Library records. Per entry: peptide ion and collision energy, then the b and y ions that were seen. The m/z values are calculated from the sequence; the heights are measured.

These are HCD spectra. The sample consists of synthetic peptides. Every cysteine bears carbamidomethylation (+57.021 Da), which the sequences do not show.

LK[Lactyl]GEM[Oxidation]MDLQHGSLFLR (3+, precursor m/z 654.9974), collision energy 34
175.119 [264] [y1], 288.203 [78] [y2], 314.207 [300] [b2]
324.157 [5] [b5++], 371.229 [78] [b3], 415.238 [234] [y7++]
435.271 [124] [y3], 447.191 [14] [b7++], 479.267 [19] [y8++]
500.271 [31] [b4], 535.809 [94] [y9++], 548.355 [75] [y4]
593.322 [72] [y10++], 635.388 [141] [y5], 647.307 [13] [b5]
658.843 [50] [y11++], 692.409 [915] [y6], 708.318 [13] [b12++]
732.360 [138] [y12++], 796.882 [52] [y13++], 825.392 [412] [y14++]
829.468 [999] [y7], 893.374 [43] [b7], 894.937 [24] [b15++]
925.450 [89] [y15++], 957.526 [454] [y8], 1070.611 [241] [y9]
1134.517 [9] [b9], 1185.637 [249] [y10], 1316.678 [81] [y11]
1463.713 [18] [y12]

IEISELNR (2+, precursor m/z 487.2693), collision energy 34
175.119 [114] [y1], 243.134 [488] [b2], 289.162 [39] [y2]
356.218 [12] [b3], 402.246 [160] [y3], 443.250 [13] [b4]
531.289 [122] [y4], 618.321 [650] [y5], 731.405 [999] [y6]
860.447 [395] [y7]

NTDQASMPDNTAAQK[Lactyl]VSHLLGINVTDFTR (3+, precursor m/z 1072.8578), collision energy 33
175.119 [454] [y1], 216.098 [749] [b2], 276.167 [367] [y2]
331.125 [227] [b3], 423.235 [706] [y3], 459.183 [231] [b4]
530.221 [294] [b5], 538.262 [129] [y4], 617.253 [79] [b6]
639.310 [211] [y5], 738.378 [81] [y6], 852.421 [637] [y7]
965.505 [188] [y8], 986.037 [74] [y17++], 1021.555 [100] [y18++]
1022.527 [999] [y9], 1129.100 [101] [y20++], 1135.611 [795] [y10]
1235.140 [470] [y22++], 1248.695 [572] [y11], 1300.661 [179] [y23++]
1344.177 [89] [y24++], 1385.754 [456] [y12], 1472.786 [948] [y13]
1501.238 [65] [y27++], 1571.854 [486] [y14], 1771.970 [208] [y15]
1900.029 [112] [y16], 1971.066 [64] [y17]

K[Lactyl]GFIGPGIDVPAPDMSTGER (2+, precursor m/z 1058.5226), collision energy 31
175.119 [92] [y1], 258.145 [236] [b2], 304.162 [9] [y2]
361.183 [34] [y3], 405.213 [872] [b3], 462.231 [109] [y4]
518.297 [170] [b4], 549.263 [62] [y5], 575.319 [124] [b5]
577.316 [5] [b11++], 580.274 [5] [y11++], 672.372 [14] [b6]
680.303 [157] [y6], 729.393 [45] [b7], 771.367 [124] [y15++]
795.330 [17] [y7], 799.878 [96] [y16++], 827.911 [4] [b16++]
842.477 [75] [b8], 856.420 [71] [y17++], 878.435 [6] [b17++]
892.383 [250] [y8], 906.945 [1] [b18++], 929.954 [20] [y18++]
957.504 [67] [b9], 963.420 [48] [y9], 1056.572 [120] [b10]
1060.473 [999] [y10], 1153.625 [3] [b11], 1159.541 [208] [y11]
1224.662 [21] [b12], 1274.568 [294] [y12], 1321.715 [1] [b13]
1387.652 [27] [y13], 1436.742 [14] [b14], 1444.674 [107] [y14]
1541.726 [267] [y15], 1567.782 [1] [b15], 1598.748 [327] [y16]
1711.832 [37] [y17], 1915.922 [1] [y19], 1941.926 [2] [b19]

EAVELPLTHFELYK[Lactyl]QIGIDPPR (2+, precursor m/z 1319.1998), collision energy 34
175.119 [161] [y1], 201.087 [65] [b2], 272.172 [33] [y2]
300.155 [77] [b3], 369.224 [999] [y3], 429.198 [88] [b4]
484.251 [10] [y4], 542.282 [17] [b5], 639.335 [15] [b6]
654.357 [54] [y6], 767.441 [18] [y7], 895.500 [19] [y8]
990.525 [13] [b9], 1048.562 [13] [y17++], 1095.616 [19] [y9]
1137.594 [11] [b10], 1258.679 [25] [y10], 1266.636 [16] [b11]
1371.763 [22] [y11], 1379.721 [15] [b12], 1500.806 [25] [y12]
1647.874 [24] [y13], 1784.933 [16] [y14], 1885.981 [9] [y15]

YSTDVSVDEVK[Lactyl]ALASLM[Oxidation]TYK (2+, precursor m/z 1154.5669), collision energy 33
147.113 [151] [y1], 251.103 [717] [b2], 310.176 [279] [y2]
411.224 [604] [y3], 467.177 [999] [b4], 558.259 [568] [y4]
566.246 [222] [b5], 653.278 [177] [b6], 671.343 [333] [y5]
740.364 [89] [b13++], 752.346 [69] [b7], 758.375 [791] [y6]
829.412 [690] [y7], 942.496 [478] [y8], 1013.534 [681] [y9]
1213.650 [595] [y10], 1312.718 [187] [y11], 1441.761 [118] [y12]
1556.788 [348] [y13], 1655.856 [85] [y14], 1742.888 [182] [y15]

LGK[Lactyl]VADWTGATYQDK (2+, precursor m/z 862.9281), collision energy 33
147.113 [96] [y1], 171.113 [46] [b2], 262.140 [70] [y2]
371.229 [999] [b3], 390.198 [67] [y3], 470.297 [68] [b4]
541.334 [36] [b5], 553.262 [153] [y4], 654.309 [155] [y5]
656.361 [21] [b6], 725.346 [65] [y6], 782.368 [292] [y7]
883.416 [276] [y8], 1069.495 [263] [y9], 1071.547 [49] [b10]
1184.522 [274] [y10], 1255.559 [526] [y11], 1354.627 [214] [y12]

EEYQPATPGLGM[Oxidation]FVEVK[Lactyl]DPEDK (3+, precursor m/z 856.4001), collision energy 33
147.113 [330] [y1], 259.092 [462] [b2], 262.140 [280] [y2]
488.235 [999] [y4], 550.214 [128] [b4], 603.262 [278] [y5]
803.378 [245] [y6], 874.924 [259] [y15++], 902.447 [147] [y7]
1031.489 [301] [y8], 1130.558 [208] [y9], 1277.626 [135] [y10]

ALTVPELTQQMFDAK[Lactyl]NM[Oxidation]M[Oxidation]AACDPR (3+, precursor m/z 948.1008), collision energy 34
175.119 [122] [y1], 185.128 [142] [b2], 272.172 [999] [y2]
286.176 [207] [b3], 385.245 [22] [b4], 387.199 [26] [y3]
815.837 [15] [y13++]

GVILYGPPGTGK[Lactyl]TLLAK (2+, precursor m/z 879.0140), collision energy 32
147.113 [253] [y1], 157.097 [190] [b2], 218.150 [86] [y2]
270.181 [999] [b3], 331.234 [35] [y3], 383.265 [219] [b4]
444.318 [24] [y4], 529.316 [15] [y10++], 545.366 [43] [y5]
546.329 [41] [b5], 577.843 [635] [y11++], 603.350 [61] [b6]
606.353 [79] [y12++], 657.359 [26] [b13++], 687.885 [5] [y13++]
745.482 [17] [y6], 797.456 [5] [b8], 802.503 [112] [y7]
854.477 [9] [b9], 903.551 [50] [y8], 955.525 [17] [b10]
960.572 [49] [y9], 1012.546 [10] [b11], 1057.625 [204] [y10]
1154.678 [658] [y11], 1211.699 [509] [y12], 1313.710 [5] [b13]
1374.763 [204] [y13], 1487.847 [14] [y14], 1610.915 [6] [b16]

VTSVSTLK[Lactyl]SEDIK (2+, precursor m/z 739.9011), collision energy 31
147.113 [503] [y1], 201.123 [864] [b2], 260.197 [253] [y2]
288.155 [388] [b3], 375.224 [218] [y3], 387.224 [36] [b4]
452.753 [80] [y7++], 474.256 [19] [b5], 488.271 [78] [b9++]
546.793 [85] [y9++], 552.793 [26] [b10++], 591.298 [568] [y5]
596.327 [31] [y10++], 610.306 [147] [b11++], 688.388 [64] [b7]
690.367 [14] [y12++], 791.415 [520] [y6], 904.499 [246] [y7]
975.536 [20] [b9], 1005.546 [218] [y8], 1092.578 [999] [y9]
1104.578 [32] [b10], 1191.647 [215] [y10], 1219.605 [12] [b11]
1278.679 [300] [y11], 1379.726 [48] [y12]